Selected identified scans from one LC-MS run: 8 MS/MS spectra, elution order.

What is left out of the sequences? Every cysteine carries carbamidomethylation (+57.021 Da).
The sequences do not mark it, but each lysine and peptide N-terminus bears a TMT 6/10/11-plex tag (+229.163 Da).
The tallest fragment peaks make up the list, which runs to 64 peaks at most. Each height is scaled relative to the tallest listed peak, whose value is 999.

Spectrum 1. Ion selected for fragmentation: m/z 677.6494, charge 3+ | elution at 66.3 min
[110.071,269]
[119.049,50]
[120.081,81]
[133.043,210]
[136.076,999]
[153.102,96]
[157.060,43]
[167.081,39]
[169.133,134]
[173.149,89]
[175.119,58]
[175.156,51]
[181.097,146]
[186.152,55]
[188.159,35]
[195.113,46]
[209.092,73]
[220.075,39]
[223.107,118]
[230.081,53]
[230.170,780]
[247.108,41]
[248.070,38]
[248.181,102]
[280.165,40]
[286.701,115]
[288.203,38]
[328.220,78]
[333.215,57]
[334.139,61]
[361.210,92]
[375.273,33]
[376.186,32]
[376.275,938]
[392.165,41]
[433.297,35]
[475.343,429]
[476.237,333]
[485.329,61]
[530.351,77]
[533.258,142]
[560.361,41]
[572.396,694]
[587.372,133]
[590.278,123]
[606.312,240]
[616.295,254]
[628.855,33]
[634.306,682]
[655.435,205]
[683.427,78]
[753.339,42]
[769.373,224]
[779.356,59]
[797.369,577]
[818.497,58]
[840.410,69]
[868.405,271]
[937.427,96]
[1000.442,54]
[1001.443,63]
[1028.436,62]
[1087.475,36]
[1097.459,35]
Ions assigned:
- y1, 376.275
- y2, 475.343
- y3, 572.396
- y3++, 286.701
- b1, 361.210
- b2, 476.237
- b3, 533.258
- b4, 634.306
- b5, 797.369
- b6, 868.405
- b7, 1028.436
- y4-H3PO4, 655.435
- y4-H3PO4++, 328.220
- y5-H3PO4, 818.497
- b4-H2O, 616.295
- b5-H2O, 779.356
- b8-H2O, 1097.459
- a1, 333.215
- a4, 606.312
- a5, 769.373
- a6, 840.410
- a7, 1000.442
- CS-CO internal, 220.075
- CS internal, 248.070
- C(cam) immonium, 133.043
- Y immonium, 136.076
- tag ion, 230.170
- a7 M+1, 1001.443
Possible peptides: {"MDGTYACSYT[Phospho]PVK": "98%"}

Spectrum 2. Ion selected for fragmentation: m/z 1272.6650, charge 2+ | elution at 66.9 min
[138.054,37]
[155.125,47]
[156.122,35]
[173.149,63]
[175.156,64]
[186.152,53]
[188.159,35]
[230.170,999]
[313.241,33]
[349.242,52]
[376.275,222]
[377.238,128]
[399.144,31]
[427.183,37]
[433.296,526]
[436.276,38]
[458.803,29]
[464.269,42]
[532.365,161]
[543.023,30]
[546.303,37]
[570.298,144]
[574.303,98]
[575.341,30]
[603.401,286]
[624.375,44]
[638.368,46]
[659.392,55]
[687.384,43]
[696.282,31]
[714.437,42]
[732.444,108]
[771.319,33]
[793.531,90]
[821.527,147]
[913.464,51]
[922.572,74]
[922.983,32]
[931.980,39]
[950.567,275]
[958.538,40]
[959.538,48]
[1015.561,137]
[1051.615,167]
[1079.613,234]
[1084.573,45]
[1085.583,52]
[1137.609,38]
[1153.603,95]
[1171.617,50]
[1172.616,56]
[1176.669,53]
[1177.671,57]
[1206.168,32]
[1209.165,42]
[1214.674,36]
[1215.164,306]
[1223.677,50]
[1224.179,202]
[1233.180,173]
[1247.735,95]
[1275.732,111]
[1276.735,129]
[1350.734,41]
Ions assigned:
- y1, 376.275
- y2, 433.296
- y3, 532.365
- y4, 603.401
- y5, 732.444
- y7, 958.538
- y8, 1015.561
- b1, 377.238
- b2, 464.269
- b3, 821.527
- b4, 950.567
- b5, 1079.613
- b6, 1176.669
- b7, 1275.732
- y5-H2O, 714.437
- y9-H3PO4, 1084.573
- y10-H3PO4, 1171.617
- a1, 349.242
- a2, 436.276
- a3, 793.531
- a4, 922.572
- a5, 1051.615
- a7, 1247.735
- prec-H3PO4++, 1223.677
- PEEA internal, 427.183
- tag ion, 230.170
- y7 M+1, 959.538
- y9-H3PO4 M+1, 1085.583
- y10-H3PO4 M+1, 1172.616
- b6 M+1, 1177.671
- b7 M+1, 1276.735
Possible peptides: {"FSKEEPVSS[Phospho]GPEEAVGK": "90%", "FSKEEPVS[Phospho]SGPEEAVGK": "5%"}

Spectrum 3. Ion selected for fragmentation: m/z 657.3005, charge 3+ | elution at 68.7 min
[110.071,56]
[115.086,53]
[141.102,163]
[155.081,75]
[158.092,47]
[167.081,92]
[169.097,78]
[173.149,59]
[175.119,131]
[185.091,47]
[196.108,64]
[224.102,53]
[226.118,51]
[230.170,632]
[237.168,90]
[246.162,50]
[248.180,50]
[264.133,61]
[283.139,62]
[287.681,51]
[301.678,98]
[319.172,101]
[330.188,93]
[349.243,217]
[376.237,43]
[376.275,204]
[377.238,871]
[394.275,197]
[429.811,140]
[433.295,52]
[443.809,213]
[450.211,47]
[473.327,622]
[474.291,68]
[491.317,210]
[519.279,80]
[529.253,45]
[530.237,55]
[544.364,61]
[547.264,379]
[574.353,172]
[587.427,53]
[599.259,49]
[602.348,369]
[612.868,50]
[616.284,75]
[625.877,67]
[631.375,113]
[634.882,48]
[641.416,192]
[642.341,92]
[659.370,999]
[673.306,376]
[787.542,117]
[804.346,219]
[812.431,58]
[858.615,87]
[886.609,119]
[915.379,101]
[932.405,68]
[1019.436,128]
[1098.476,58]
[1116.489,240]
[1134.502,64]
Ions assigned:
- y1, 175.119
- y3, 319.172
- y4, 450.211
- y5, 547.264
- b1, 377.238
- b2, 474.291
- b3, 602.348
- b4, 659.370
- y1-NH3, 158.092
- y5-H2O, 529.253
- y5-NH3, 530.237
- y6-H3PO4, 616.284
- y7-H3PO4, 673.306
- y8-H3PO4, 804.346
- y9-H3PO4, 932.405
- y10-H3PO4, 1019.436
- y11-H3PO4, 1116.489
- b4-NH3, 642.341
- a1, 349.243
- a3, 574.353
- a4, 631.375
- GP internal, 155.081
- PS-H2O internal, 167.081
- PS internal, 185.091
- PQ internal, 226.118
- PQG internal, 283.139
- tag ion, 230.170
Possible peptides: {"FPQGPPSQMGS[Phospho]PMGSR": "99%"}

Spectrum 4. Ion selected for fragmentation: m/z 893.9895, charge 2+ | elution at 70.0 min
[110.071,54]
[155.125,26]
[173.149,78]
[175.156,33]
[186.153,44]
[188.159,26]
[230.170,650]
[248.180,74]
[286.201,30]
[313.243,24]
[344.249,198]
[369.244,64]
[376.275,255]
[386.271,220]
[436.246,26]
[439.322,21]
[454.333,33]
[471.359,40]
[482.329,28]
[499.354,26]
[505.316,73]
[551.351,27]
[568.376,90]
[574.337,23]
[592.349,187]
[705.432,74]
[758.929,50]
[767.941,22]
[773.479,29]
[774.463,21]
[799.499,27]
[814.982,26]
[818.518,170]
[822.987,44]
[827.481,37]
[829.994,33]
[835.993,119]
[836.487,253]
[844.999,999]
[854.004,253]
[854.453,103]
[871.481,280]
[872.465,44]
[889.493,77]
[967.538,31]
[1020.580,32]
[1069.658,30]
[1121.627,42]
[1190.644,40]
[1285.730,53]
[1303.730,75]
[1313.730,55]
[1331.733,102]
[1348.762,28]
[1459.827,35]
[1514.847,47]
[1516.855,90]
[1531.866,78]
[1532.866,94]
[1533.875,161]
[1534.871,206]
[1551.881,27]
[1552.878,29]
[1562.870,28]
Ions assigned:
- y1, 376.275
- y2, 505.316
- y3, 592.349
- y4, 705.432
- y5, 818.518
- y7, 1020.580
- y8, 1121.627
- b1, 386.271
- b2, 499.354
- y3-H2O, 574.337
- y9-H3PO4, 1190.644
- y10-H3PO4, 1303.730
- b2-NH3, 482.329
- b3-H3PO4, 568.376
- b6-H3PO4, 871.481
- b6-H3PO4++, 436.246
- b10-H3PO4, 1313.730
- a2, 471.359
- prec-H3PO4++, 844.999
- tag ion, 230.170
Possible peptides: {"RIS[Phospho]TSDILSEK": "95%"}

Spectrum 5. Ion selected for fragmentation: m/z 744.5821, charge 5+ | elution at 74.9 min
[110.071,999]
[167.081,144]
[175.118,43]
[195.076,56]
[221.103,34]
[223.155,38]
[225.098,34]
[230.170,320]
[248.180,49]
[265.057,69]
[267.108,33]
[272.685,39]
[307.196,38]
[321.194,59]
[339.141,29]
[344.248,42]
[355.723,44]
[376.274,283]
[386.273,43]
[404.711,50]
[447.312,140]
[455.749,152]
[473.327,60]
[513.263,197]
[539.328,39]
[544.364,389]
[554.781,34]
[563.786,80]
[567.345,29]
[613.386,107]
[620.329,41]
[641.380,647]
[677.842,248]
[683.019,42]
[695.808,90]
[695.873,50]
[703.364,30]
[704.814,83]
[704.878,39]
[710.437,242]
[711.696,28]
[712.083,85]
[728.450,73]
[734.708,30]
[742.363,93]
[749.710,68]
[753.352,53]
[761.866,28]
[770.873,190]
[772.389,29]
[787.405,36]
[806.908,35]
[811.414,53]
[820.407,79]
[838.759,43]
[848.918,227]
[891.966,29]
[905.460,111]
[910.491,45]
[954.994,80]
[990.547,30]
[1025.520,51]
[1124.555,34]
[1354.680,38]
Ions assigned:
- y1, 376.274
- y2, 447.312
- y3, 544.364
- y3++, 272.685
- y5++, 404.711
- b1, 386.273
- b6, 910.491
- b6++, 455.749
- b7, 1025.520
- b7++, 513.263
- b8++, 563.786
- b9++, 620.329
- b10, 1354.680
- b10++, 677.842
- b11++, 742.363
- b12++, 770.873
- b13++, 820.407
- b14++, 848.918
- b15++, 905.460
- b16++, 954.994
- b18+++, 711.696
- b19+++, 749.710
- b20+++, 787.405
- y4-H3PO4, 613.386
- y4-H3PO4++, 307.196
- y5-H3PO4, 710.437
- y5-H3PO4++, 355.723
- b3-NH3, 567.345
- b8-H2O++, 554.781
- b12-H2O++, 761.866
- HS internal, 225.098
- PS[Phospho] internal, 265.057
- EH internal, 267.108
- HSN internal, 339.141
- H immonium, 110.071
- tag ion, 230.170
Possible peptides: {"RPTPNDDTLDEGVGLVHSNIATEHIPS[Phospho]PAK": "99%"}

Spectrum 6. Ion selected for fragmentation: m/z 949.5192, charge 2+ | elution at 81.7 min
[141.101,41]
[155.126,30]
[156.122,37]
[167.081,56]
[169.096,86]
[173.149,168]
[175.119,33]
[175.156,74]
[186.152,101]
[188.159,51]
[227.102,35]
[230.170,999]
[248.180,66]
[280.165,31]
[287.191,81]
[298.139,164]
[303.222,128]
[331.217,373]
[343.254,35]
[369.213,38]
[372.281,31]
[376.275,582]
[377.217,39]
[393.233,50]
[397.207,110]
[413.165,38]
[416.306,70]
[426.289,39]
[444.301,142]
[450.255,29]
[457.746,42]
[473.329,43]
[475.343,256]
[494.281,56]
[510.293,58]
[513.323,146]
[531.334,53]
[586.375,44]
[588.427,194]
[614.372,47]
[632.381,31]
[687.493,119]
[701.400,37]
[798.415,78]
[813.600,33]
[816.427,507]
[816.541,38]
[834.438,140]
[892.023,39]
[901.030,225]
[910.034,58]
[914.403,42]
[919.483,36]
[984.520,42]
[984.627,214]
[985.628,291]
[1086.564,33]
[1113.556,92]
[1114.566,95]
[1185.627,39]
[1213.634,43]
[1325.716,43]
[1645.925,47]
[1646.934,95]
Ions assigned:
- y1, 376.275
- y2, 475.343
- y3, 588.427
- y4, 687.493
- y5, 816.541
- y7, 984.627
- b1, 331.217
- b2, 444.301
- b3, 531.334
- b4, 632.381
- b6, 914.403
- b2-H2O, 426.289
- b3-H2O, 513.323
- b4-H2O, 614.372
- b5-H3PO4, 701.400
- b6-H3PO4, 816.427
- b8-H3PO4, 984.520
- b9-H3PO4, 1113.556
- b11-H3PO4, 1325.716
- a1, 303.222
- a2, 416.306
- PA-CO internal, 141.101
- PA internal, 169.096
- PAE internal, 298.139
- PAEV internal, 397.207
- DPAE internal, 413.165
- PAEVL internal, 510.293
- tag ion, 230.170
- b9-H3PO4 M+1, 1114.566
Possible peptides: {"TISTS[Phospho]DPAEVLVK": "95%"}

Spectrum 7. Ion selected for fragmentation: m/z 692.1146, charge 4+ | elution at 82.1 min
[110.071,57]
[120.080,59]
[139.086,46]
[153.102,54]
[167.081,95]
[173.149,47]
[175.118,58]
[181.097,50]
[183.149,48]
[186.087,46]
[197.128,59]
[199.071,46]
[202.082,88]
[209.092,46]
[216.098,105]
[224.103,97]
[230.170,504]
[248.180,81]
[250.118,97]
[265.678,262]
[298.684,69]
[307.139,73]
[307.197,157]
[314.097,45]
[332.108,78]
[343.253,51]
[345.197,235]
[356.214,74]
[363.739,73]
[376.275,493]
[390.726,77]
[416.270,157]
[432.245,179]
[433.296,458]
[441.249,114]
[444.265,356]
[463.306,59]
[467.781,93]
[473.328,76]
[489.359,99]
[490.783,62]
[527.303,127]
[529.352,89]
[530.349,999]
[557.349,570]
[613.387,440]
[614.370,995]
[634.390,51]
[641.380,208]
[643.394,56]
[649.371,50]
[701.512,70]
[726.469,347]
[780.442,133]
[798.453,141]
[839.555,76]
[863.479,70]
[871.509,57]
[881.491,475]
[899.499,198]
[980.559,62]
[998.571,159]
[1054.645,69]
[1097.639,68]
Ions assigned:
- y1, 376.275
- y2, 433.296
- y3, 530.349
- y3++, 265.678
- b1, 345.197
- b2, 444.265
- b3, 557.349
- b4, 614.370
- b6, 798.453
- b7, 899.499
- b8, 998.571
- b9, 1097.639
- y4-H3PO4, 613.387
- y4-H3PO4++, 307.197
- y5-H3PO4, 726.469
- y5-H3PO4++, 363.739
- y6-H3PO4, 839.555
- y8-H3PO4, 1054.645
- b6-H2O, 780.442
- b7-H2O, 881.491
- b8-H2O, 980.559
- a2, 416.270
- a3, 529.352
- a7, 871.509
- AN internal, 186.087
- NS internal, 202.082
- SQ internal, 216.098
- SDE-H2O internal, 314.097
- SDE internal, 332.108
- tag ion, 230.170
Possible peptides: {"DVLGPSTVVANSDESQLLT[Phospho]PGK": "99%"}

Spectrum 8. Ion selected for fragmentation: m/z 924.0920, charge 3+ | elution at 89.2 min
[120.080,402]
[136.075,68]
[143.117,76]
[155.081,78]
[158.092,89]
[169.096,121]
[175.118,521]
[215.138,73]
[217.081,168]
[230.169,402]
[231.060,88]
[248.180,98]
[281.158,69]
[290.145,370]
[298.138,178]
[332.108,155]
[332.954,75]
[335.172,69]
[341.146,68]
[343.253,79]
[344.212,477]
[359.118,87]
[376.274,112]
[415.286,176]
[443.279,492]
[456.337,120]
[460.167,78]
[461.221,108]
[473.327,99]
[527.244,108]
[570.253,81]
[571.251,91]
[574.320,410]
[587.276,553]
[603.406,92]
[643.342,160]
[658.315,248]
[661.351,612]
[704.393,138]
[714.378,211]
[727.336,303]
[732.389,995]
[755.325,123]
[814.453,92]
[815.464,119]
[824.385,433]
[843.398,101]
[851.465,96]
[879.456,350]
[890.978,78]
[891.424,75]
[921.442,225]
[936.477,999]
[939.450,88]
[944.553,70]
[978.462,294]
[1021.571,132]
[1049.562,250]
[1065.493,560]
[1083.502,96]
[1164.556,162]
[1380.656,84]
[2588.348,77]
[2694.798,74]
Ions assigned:
- y1, 175.118
- y2, 290.145
- y5, 587.276
- y6, 658.315
- b1, 344.212
- b2, 443.279
- b3, 574.320
- b4, 661.351
- b5, 732.389
- b6, 879.456
- b7, 936.477
- b8, 1049.562
- b11, 1380.656
- y1-NH3, 158.092
- y5-NH3, 570.253
- y7-H3PO4, 727.336
- y8-H3PO4, 824.385
- y9-H3PO4, 921.442
- y9-H3PO4++, 461.221
- y10-H3PO4, 978.462
- y11-H3PO4, 1065.493
- y12-H3PO4, 1164.556
- b4-H2O, 643.342
- b5-H2O, 714.378
- a2, 415.286
- a5, 704.393
- a6, 851.465
- a8, 1021.571
- prec-H3PO4+++, 891.424
- GP internal, 155.081
- AP internal, 169.096
- LT internal, 215.138
- TD internal, 217.081
- DD internal, 231.060
- PAE internal, 298.138
- TDD internal, 332.108
- DDQ internal, 359.118
- TDDQ internal, 460.167
- F immonium, 120.080
- tag ion, 230.169
Possible peptides: {"NVMSAFGLTDDQVSGPPS[Phospho]APAEDR": "99%"}

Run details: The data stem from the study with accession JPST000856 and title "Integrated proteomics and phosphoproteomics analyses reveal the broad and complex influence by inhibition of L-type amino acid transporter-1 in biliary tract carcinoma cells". This sample is of Homo sapiens origin. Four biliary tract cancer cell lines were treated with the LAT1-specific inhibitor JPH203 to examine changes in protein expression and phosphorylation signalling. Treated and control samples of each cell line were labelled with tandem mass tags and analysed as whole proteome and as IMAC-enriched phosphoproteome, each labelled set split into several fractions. Proteolysis was carried out with trypsin. MS/MS acquired on Q Exactive.